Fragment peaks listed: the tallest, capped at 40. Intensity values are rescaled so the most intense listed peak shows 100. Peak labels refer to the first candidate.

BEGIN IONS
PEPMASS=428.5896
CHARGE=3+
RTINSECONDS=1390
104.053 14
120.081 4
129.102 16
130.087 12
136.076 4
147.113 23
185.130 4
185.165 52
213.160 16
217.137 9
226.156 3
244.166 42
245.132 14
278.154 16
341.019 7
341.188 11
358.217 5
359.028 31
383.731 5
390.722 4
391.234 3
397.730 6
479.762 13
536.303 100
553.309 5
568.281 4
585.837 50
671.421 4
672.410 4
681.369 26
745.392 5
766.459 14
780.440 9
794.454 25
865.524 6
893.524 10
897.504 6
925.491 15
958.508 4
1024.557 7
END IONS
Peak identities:
147.113  y1+
278.154  y2+
391.234  y3+
745.392  y6+
958.508  y8+
479.762  y8++
536.303  y9++
585.837  y10++
213.160  b2+
893.524  b8+
129.102  y1-H2O+
130.087  y1-NH3+
185.165  a2+
865.524  a8+
217.137  internal-IM-CO
245.132  internal-IM
104.053  Imm-M
Likeliest peptide: IVLGRPEQIMK
How sure: 99%
Modified residues: none
Calculated monoisotopic mass: 1282.7431 Da
Precursor mass error: +3.0 ppm
Matched intensity: 60%
Taxon: Cellulophaga lytica
Measured neutral mass: 1282.747 Da
Termini: one end was not made by the enzyme
Order not shown by the fragments: G4-R5, P6-Q8

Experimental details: The study covers Cellulophaga lytica and Pseudosulfitobacter pseudonitzschiae. Sample details: material: cells from agar colonies; medium: RMAR agar (1.2% agar). The protease here was trypsin. Spectra were acquired by HCD fragmentation; the instrument was Orbitrap Exploris 480.